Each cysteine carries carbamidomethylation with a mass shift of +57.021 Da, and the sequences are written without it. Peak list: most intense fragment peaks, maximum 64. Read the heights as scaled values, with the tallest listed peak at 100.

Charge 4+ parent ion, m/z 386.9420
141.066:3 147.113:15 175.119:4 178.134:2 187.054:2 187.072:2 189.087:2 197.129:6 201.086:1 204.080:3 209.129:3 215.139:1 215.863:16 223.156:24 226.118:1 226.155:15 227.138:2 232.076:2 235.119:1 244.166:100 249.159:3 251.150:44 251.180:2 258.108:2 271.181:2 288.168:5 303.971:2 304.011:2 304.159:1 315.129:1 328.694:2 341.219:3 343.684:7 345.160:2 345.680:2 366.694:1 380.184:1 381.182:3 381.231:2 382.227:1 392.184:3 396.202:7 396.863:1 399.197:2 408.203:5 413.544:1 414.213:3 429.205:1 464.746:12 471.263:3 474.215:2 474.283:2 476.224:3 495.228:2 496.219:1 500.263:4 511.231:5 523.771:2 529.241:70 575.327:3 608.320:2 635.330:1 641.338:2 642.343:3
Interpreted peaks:
147.113: y1 +K
209.129: y3++ +NR
474.283: y4 +G
575.327: y5 +T
288.168: y5++
345.680: y6++ +D
396.202: y7++ +T
396.863: y10+++ +HM[+15.9949]L
476.224: b4-H2O
215.139: a2
Peptide call: ELNHM[+15.9949]LTDTGNRK
Posterior probability: 0.90
Formula: C62H105N21O23S
Mass error: -1.5 ppm
Backbone bonds with an ion: 7 of 12
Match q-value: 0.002
Species: Bos taurus

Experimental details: Organism(s): Bos taurus. Experimental condition: material: testes parenchyma. Proteins were cut into peptides with trypsin. MS/MS on Q Exactive, fragmentation by HCD.